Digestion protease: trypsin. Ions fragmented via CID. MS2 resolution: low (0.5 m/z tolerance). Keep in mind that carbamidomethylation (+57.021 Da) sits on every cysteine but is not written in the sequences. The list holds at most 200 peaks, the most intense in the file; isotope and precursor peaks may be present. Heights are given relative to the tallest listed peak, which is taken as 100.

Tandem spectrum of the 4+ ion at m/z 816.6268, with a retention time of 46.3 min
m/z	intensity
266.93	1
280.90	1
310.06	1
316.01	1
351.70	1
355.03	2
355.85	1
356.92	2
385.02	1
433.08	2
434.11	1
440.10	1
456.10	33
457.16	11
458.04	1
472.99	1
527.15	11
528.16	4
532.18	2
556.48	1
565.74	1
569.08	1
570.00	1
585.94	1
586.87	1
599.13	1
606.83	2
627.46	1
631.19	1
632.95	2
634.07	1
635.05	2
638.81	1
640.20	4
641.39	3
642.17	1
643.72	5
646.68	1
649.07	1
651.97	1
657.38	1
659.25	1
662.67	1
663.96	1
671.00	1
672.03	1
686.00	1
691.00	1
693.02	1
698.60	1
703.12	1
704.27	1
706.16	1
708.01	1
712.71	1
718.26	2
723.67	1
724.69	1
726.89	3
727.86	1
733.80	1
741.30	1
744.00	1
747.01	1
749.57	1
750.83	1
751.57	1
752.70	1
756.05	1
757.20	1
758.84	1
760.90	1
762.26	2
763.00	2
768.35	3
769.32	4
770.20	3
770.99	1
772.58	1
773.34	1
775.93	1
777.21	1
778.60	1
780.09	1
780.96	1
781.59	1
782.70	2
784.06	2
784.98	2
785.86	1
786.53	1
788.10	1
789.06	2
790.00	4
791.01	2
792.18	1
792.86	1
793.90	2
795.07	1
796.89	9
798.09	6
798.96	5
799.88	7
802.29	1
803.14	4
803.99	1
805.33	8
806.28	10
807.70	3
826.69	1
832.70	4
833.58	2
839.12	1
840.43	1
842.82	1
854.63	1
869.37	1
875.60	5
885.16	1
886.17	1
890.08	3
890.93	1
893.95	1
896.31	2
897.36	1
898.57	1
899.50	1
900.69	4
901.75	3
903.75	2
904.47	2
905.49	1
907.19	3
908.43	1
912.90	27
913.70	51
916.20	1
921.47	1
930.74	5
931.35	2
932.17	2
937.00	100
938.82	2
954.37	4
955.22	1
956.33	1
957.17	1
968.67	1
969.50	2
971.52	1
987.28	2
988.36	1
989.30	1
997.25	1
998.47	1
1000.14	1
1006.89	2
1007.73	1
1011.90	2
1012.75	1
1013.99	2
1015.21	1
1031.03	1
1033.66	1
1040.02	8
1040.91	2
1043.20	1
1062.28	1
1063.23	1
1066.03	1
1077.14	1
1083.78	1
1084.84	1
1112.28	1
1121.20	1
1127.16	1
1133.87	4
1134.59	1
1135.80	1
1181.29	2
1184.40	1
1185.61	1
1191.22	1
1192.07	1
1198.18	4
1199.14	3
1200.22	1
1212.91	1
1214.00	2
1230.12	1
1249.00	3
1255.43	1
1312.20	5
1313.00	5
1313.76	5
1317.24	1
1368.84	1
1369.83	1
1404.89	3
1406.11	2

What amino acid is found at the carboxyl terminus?
Lysine, i.e. K.

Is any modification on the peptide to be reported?
The answer is yes: acetylation on the N-terminus.

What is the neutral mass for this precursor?
3262.478 Da, calculated as (m/z − 1.00728) × 4.

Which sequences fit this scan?
[+42.0106]-ASTDPEHREEEESAPAEDEDTGAQIAPIVK, probability 99%

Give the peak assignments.
b26^3 = 937.00, y4 = 456.10, b25^3 = 912.90, y5 = 527.15, y4 M+1 = 457.16, b14^2 = 806.28, b14-H2O^2 = 796.89, y6 = 640.20, y5 M+1 = 528.16, b20^2 = 1133.87, b17^2 = 954.37, y7 = 768.35

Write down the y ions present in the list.
y4, y5, y6 and y7.

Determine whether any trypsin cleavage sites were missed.
The missed-cleavage count is 1, with no cut after R8.

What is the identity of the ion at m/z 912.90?
m/z 912.90 = b25^3; the first 25 residues (ASTDPEHREEEESAPAEDEDTGAQI), charge 3+.